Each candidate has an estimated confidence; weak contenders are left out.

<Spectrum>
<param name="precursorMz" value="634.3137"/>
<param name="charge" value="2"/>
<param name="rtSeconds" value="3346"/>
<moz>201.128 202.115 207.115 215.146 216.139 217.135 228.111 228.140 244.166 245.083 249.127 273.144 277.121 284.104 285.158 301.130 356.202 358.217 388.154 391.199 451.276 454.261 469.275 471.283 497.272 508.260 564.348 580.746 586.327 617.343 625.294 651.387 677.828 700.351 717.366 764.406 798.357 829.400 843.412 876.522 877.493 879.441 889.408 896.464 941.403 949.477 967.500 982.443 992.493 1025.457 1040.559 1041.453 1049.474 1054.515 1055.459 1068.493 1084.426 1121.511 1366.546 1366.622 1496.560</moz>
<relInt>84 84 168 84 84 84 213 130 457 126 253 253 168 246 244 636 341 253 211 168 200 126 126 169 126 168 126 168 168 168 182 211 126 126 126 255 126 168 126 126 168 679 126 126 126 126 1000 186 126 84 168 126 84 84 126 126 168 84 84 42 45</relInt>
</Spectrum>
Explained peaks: 244.166 y2, 301.130 b2, 388.154 b3, 454.261 y4-NH3, 471.283 y4, 586.327 y5, 625.294 parent-H2O++, 949.477 y8-H2O, 967.500 y8, 1121.511 b9
Likeliest peptide: YHSFFDLNPK
Confidence in the match: 90%
Chemical formula: C61H82N14O16
Calculated monoisotopic mass: 1266.6033 Da
Error: +7.5 ppm
Intensity explained: 28%
Cleavages seen: 6 of 9

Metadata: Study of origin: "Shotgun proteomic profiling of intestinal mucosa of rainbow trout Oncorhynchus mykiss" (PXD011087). The sample was prepared from Oncorhynchus mykiss. Recorded for this sample: material: posterior intestinal mucosa; treatment: mock exposure (sterile tryptic soya broth); time: 3 days post exposure; extract: FASP tryptic digest. The proteins were cleaved with trypsin. Acquisition instrument: TripleTOF 5600.